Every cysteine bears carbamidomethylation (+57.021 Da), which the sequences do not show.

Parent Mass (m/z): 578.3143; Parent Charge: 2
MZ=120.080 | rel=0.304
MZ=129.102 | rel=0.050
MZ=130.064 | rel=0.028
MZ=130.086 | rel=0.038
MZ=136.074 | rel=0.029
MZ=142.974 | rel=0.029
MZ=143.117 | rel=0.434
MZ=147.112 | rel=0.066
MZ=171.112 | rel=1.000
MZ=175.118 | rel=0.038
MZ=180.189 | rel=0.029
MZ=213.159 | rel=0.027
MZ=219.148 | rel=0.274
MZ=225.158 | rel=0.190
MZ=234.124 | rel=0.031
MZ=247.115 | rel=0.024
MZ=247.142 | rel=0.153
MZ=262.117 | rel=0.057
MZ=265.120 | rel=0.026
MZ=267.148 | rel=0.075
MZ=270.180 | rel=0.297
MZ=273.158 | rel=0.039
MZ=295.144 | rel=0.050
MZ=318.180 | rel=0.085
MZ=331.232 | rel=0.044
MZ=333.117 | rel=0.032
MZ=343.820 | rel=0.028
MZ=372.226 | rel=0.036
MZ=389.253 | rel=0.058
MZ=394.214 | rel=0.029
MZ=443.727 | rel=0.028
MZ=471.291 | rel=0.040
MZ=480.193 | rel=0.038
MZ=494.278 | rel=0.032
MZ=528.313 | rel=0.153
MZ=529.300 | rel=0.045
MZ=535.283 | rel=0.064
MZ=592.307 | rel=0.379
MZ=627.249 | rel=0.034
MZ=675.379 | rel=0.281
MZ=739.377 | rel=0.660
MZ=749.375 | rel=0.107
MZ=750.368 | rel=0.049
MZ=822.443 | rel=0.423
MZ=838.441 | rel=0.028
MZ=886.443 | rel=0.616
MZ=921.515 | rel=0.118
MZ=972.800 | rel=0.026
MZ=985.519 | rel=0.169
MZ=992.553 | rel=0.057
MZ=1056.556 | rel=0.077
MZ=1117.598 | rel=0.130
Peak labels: 147.112 is y1, 331.232 is y3, 535.283 is y5, 592.307 is y6, 739.377 is y7, 886.443 is y8, 443.727 is y8++, 985.519 is y9, 1056.556 is y10, 171.112 is b2, 270.180 is b3, 129.102 is y1-H2O, 130.086 is y1-NH3, 471.291 is y5-CH4SO, 528.313 is y6-CH4SO, 675.379 is y7-CH4SO, 822.443 is y8-CH4SO, 921.515 is y9-CH4SO, 992.553 is y10-CH4SO, 143.117 is a2, 219.148 is int(VF-CO), 247.142 is int(VF), 262.117 is int(FGG), 267.148 is int(FF-CO), 295.144 is int(FF), 318.180 is int(AVF), 120.080 is imm(F)
Best candidate: VAVFFGGM[Oxidation]AIK, very strong, 99%
Elemental formula: C55H86N12O13S
Monoisotopic mass: 1154.6158 Da
Mass error: -1.5 ppm
Explained intensity: 84%
Cleavages seen: 8 of 10
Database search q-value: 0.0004
From protein: Spliceosome RNA helicase DDX39B homolog (hel-1, Q18212)
Residues: 141-151
Taxon: Caenorhabditis elegans
Measured neutral mass: 1154.614 Da

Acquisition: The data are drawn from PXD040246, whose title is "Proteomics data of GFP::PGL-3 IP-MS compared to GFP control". Species sampled: Caenorhabditis elegans. Recorded for this sample: material: embryos; treatment: heat stress (26 °C); extract: GFP-Trap immunoprecipitation. The protease here was trypsin. How were the spectra acquired? On Orbitrap Exploris 480, using HCD.